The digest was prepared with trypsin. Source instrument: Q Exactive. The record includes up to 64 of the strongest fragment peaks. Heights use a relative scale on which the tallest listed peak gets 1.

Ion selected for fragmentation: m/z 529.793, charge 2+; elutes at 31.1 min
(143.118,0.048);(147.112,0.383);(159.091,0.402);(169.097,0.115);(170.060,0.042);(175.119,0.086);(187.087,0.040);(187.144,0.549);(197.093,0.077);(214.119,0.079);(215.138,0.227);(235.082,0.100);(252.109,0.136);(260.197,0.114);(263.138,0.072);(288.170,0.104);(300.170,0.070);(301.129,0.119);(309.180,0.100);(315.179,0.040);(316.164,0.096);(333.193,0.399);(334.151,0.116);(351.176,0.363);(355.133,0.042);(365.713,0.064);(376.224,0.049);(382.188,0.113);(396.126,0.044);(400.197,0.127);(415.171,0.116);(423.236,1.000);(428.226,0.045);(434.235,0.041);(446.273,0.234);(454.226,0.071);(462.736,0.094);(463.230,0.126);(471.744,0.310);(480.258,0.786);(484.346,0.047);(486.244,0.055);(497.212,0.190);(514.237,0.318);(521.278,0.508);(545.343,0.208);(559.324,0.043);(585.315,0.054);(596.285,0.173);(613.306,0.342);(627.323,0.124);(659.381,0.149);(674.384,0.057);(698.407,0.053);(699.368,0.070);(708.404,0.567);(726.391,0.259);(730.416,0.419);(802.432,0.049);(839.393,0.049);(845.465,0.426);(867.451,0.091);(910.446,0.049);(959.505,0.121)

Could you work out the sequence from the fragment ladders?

The precursor, m/z 529.793 with charge state 2+, has neutral mass 1057.571 Da.

Stepping through the y ions from the C-terminus, beginning from water plus a proton (19.018):
y1 147.112: +128.094 = K
y2 333.193: +186.081 = W
y3 446.273: +113.080 = L/I
y4 545.343: +99.070 = V
y5 708.404: +163.061 = Y
y6 845.465: +137.061 = H
y7 959.505: +114.040 = N
MH+ exceeds the last y ion by 99.07, corresponding to V

b series, read from the N-terminus, beginning at a proton (1.007):
b2 214.119: +213.112 = possibly G + R, or N + V
b3 351.176: +137.057 = H
b4 514.237: +163.061 = Y
b5 613.306: +99.069 = V
b6 726.391: +113.085 = L/I
Step from the last b ion to MH+ less water: 314.18 = possibly K + W

The matching sequence is VNHYVLWK, which has a calculated mass of 1057.571 Da. Caveat: nothing in these steps tells L from I.

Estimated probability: 99%
What each peak is: 423.236 [y6++]; 480.258 [y7++]; 708.404 [y5]; 521.278 [precursor-NH3++]; 845.465 [y6]; 159.091 [immonium W]; 333.193 [y2]; 147.112 [y1]; 351.176 [b3]; 613.306 [b5]; 514.237 [b4]; 471.744 [y7-NH3++]; 726.391 [b6]; 446.273 [y3]; 545.343 [y4]; 497.212 [b4-NH3]; 596.285 [b5-NH3]; 252.109 [internal-NH]; 400.197 [internal-HYV]; 959.505 [y7]; 301.129 [internal-HY]; 334.151 [b3-NH3]; 415.171 [internal-NHY]; 316.164 [y2-NH3]; 214.119 [b2]; 197.093 [b2-NH3]; 263.138 [internal-YV]; 300.170 [internal-LW]; 486.244 [a4]; 585.315 [a5]; 376.224 [internal-YVL]; 315.179 [y2-H2O]